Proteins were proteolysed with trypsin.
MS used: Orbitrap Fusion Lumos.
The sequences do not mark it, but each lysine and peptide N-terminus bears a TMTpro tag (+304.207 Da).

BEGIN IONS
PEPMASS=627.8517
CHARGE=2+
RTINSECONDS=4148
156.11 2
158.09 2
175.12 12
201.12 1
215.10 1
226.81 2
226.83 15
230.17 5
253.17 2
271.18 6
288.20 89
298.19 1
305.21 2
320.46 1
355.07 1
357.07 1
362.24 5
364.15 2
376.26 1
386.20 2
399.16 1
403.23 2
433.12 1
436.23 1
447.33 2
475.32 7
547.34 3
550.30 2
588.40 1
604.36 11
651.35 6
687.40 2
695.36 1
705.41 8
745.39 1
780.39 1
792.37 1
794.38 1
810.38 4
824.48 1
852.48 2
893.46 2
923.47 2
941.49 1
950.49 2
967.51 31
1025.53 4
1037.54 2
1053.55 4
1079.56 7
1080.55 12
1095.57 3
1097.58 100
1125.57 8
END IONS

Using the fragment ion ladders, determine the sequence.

The precursor is at m/z 627.8517, its charge is 2+, and its neutral mass is 1253.689 Da.

y ions in order from the C-terminus, measured from water plus a proton (19.018):
y1 175.12: +156.10 = R
y2 288.20: +113.08 = L/I
y3 403.23: +115.03 = D
y4 550.30: +147.07 = F
y5 651.35: +101.05 = T
y6 780.39: +129.04 = tentatively E
Intact peptide (MH+) less the final y ion: 474.31 = maybe A + V, or G + L/I, after taking off the terminal +304.21; order not shown

b series, read from the N-terminus, starting from a proton (1.007):
b1 362.24: +361.23 = G with the terminal +304.21
b2 475.32: +113.08 = L/I
b3 604.36: +129.04 = tentatively E
b4 705.41: +101.05 = T
b5 852.48: +147.07 = F
b6 967.51: +115.03 = D
From the end of the b ladder to the whole peptide (MH+, less water): 269.18 = maybe L/I + R; order not shown

So far the sequence reads GL[129.04 Da]TFDLR, with masses in place of the unread parts. I and L are not distinguished.

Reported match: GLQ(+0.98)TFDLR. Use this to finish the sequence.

129.04 = Q(+0.98) (calculated 129.043)
Peptide mass: 1253.694 Da (calculated).

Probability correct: 99%
Peaks accounted for:
158.09 y1-NH3+
175.12 y1+
271.18 y2-NH3+
288.20 y2+
305.21 intact tag
362.24 b1+
364.15 internal TFD
386.20 y3-NH3+
403.23 y3+
447.33 a2+
475.32 b2+
550.30 y4+
604.36 b3+
651.35 y5+
687.40 b4-H2O+
705.41 b4+
780.39 y6+
824.48 a5+
852.48 b5+
967.51 b6+